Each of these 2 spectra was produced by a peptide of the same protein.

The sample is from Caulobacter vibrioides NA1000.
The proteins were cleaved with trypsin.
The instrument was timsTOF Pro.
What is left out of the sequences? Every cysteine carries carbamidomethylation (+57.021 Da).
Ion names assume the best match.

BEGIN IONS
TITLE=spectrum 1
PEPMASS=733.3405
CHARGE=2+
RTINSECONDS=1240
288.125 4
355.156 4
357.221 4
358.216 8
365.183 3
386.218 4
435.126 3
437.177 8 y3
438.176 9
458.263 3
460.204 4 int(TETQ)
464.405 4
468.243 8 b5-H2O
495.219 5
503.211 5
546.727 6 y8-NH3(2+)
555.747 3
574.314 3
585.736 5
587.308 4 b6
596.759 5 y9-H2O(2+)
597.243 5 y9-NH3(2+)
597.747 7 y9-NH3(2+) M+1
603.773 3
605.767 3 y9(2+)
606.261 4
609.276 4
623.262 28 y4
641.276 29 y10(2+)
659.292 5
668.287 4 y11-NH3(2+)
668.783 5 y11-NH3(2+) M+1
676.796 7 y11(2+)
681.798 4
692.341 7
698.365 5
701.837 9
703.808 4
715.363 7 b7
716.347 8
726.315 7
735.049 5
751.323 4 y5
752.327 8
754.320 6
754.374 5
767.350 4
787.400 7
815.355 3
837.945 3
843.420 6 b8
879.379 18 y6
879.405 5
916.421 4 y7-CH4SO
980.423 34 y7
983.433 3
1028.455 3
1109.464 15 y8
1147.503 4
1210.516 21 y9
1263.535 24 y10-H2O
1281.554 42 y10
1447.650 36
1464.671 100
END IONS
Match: LAATETQQWM(ox)DR (99%)

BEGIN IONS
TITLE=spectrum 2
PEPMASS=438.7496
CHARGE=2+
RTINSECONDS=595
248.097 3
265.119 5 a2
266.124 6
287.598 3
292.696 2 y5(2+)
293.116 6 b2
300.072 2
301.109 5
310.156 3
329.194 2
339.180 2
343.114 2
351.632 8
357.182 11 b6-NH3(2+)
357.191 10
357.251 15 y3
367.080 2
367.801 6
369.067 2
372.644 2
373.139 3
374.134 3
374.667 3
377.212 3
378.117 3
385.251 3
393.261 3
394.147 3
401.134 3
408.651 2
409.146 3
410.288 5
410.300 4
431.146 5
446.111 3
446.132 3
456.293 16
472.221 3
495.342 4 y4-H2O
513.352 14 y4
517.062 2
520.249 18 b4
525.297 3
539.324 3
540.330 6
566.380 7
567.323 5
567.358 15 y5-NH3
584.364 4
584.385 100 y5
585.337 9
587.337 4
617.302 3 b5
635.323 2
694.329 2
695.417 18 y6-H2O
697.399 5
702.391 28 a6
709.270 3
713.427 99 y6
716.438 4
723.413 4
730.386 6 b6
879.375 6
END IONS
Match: YEARPIK (99%)

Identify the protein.
Pilus assembly protein CpaD (cpaD, A0A0H3CB87).

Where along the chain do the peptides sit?
LAATETQQWMDR (34-45), YEARPIK (137-143).

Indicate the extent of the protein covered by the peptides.
19 of 225 residues (8%).